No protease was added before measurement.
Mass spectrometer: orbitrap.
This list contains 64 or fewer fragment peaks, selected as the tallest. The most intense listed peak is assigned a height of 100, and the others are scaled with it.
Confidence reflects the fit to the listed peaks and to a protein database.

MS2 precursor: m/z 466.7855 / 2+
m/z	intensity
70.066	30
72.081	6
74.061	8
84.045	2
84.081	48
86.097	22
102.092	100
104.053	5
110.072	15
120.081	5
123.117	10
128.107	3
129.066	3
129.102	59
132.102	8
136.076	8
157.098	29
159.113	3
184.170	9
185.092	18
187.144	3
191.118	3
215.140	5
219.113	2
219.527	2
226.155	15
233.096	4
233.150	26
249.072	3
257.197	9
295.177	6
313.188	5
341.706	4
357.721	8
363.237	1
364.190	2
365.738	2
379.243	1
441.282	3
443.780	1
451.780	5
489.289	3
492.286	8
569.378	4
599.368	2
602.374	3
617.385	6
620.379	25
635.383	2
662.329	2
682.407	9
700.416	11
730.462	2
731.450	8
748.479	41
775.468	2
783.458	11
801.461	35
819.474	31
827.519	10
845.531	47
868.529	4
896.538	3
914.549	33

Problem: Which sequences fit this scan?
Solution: SPKKKMTL - 99%

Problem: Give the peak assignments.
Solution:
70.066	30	immonium P
72.081	6	unknown
74.061	8	immonium T
84.045	2	unknown
84.081	48	immonium K-NH3
86.097	22	immonium L/I
102.092	100	unknown
104.053	5	immonium M
110.072	15	unknown
120.081	5	unknown
123.117	10	unknown
128.107	3	unknown
129.066	3	unknown
129.102	59	unknown
132.102	8	y1
136.076	8	unknown
157.098	29	a2
159.113	3	unknown
184.170	9	unknown
185.092	18	b2
187.144	3	unknown
191.118	3	unknown
215.140	5	y2-H2O
219.113	2	unknown
219.527	2	unknown
226.155	15	internal PK
233.096	4	internal MT
233.150	26	y2
249.072	3	unknown
257.197	9	internal KK
295.177	6	b3-H2O
313.188	5	b3
341.706	4	b6-H2O++
357.721	8	unknown
363.237	1	unknown
364.190	2	y3
365.738	2	y6-H2O++
379.243	1	unknown
441.282	3	b4
443.780	1	unknown
451.780	5	unknown
489.289	3	internal KKMT
492.286	8	y4
569.378	4	b5
599.368	2	unknown
602.374	3	y5-H2O
617.385	6	unknown
620.379	25	y5
635.383	2	unknown
662.329	2	unknown
682.407	9	b6-H2O
700.416	11	b6
730.462	2	y6-H2O
731.450	8	y6-NH3
748.479	41	y6
775.468	2	unknown
783.458	11	b7-H2O
801.461	35	b7
819.474	31	unknown
827.519	10	y7-H2O
845.531	47	y7
868.529	4	unknown
896.538	3	unknown
914.549	33	unknown